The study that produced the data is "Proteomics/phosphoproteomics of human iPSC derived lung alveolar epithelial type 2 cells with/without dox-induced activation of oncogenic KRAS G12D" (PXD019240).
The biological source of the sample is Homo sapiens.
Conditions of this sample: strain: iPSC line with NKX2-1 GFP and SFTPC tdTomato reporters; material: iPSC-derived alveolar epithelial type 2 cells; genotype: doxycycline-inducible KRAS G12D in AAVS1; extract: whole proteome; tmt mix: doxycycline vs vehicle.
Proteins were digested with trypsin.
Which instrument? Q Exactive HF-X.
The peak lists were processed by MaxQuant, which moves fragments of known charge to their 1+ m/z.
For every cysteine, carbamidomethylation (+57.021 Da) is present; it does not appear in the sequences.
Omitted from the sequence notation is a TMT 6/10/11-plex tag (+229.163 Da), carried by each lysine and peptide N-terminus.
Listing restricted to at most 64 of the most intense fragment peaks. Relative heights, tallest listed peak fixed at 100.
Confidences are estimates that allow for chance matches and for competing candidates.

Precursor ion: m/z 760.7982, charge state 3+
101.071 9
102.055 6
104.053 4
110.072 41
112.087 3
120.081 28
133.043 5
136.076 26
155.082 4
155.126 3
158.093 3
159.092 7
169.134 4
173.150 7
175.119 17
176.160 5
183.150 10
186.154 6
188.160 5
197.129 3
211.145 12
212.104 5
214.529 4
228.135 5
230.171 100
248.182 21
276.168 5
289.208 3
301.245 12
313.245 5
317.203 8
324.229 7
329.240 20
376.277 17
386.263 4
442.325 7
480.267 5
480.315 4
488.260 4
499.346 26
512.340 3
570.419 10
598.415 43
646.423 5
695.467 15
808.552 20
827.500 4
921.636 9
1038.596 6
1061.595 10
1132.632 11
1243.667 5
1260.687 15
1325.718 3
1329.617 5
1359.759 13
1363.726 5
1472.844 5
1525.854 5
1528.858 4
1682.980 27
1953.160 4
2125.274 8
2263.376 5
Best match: VLGVPIIVQASQAEKNR (99%)
Calculated monoisotopic mass: 2279.3731 Da
Precursor error: -0.1 ppm
Matched intensity: 56%
Source protein: RNA-binding protein 39 (RBM39, Q14498)
Taxon: Homo sapiens
Explained peaks:
101.071 9 immonium Q
102.055 6 immonium E
104.053 4 unknown
110.072 41 unknown
112.087 3 immonium R-NH3
120.081 28 unknown
133.043 5 unknown
136.076 26 unknown
155.082 4 unknown
155.126 3 unknown
158.093 3 y1-NH3
159.092 7 unknown
169.134 4 unknown
173.150 7 unknown
175.119 17 y1
176.160 5 unknown
183.150 10 unknown
186.154 6 unknown
188.160 5 unknown
197.129 3 unknown
211.145 12 unknown
212.104 5 unknown
214.529 4 unknown
228.135 5 unknown
230.171 100 intact tag
248.182 21 unknown
276.168 5 unknown
289.208 3 unknown
301.245 12 a1
313.245 5 unknown
317.203 8 unknown
324.229 7 PII internal
329.240 20 b1
376.277 17 unknown
386.263 4 unknown
442.325 7 b2
480.267 5 unknown
480.315 4 unknown
488.260 4 unknown
499.346 26 b3
512.340 3 unknown
570.419 10 a4
598.415 43 b4
646.423 5 y3
695.467 15 b5
808.552 20 b6
827.500 4 unknown
921.636 9 b7
1038.596 6 unknown
1061.595 10 y7
1132.632 11 y8
1243.667 5 y9-NH3
1260.687 15 y9
1325.718 3 unknown
1329.617 5 unknown
1359.759 13 y10
1363.726 5 unknown
1472.844 5 y11
1525.854 5 unknown
1528.858 4 unknown
1682.980 27 y13
1953.160 4 unknown
2125.274 8 unknown
2263.376 5 unknown